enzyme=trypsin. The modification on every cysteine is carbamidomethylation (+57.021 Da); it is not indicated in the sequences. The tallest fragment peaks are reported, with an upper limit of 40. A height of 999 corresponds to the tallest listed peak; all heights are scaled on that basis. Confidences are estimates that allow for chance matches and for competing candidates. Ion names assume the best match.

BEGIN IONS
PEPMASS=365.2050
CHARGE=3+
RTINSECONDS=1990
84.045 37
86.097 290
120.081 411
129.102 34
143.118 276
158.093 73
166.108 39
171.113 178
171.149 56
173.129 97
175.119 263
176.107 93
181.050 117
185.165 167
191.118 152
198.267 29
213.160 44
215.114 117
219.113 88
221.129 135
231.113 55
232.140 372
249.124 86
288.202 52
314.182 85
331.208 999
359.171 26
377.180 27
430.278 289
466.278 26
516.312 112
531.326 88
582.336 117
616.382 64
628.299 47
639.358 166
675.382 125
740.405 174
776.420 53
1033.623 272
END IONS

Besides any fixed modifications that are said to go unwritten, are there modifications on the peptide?
No, none to report.

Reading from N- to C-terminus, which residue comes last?
Arginine (R).

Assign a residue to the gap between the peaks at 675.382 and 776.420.
The difference is 101.038, which corresponds to threonine (T), residue mass 101.048.

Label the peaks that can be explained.
- 175.119: y1 +R
- 232.140: y2 +G
- 331.208: y3 +V
- 166.108: y3++
- 430.278: y4 +V
- 531.326: y5 +T
- 675.382: y7 +GS
- 776.420: y8 +T
- 171.113: b2 +VA
- 158.093: y1-NH3
- 215.114: y2-NH3
- 314.182: y3-NH3
- 143.118: a2
- 191.118: internal-AF-CO
- 219.113: internal-AF
- 221.129: internal-FT-CO
- 231.113: internal-FT-H2O
- 249.124: internal-FT
- 377.180: internal-AFTG
- 120.081: imm(F)

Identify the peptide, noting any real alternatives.
VAFTGSTVVGR
Confidence: 0.99

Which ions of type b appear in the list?
b2.

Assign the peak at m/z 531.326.
The identity of the m/z 531.326 peak is y5: the last 5 residues (TVVGR), charge 1+.

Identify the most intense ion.
That peak, m/z 331.208, is y3: the last 3 residues (VGR), charge 1+.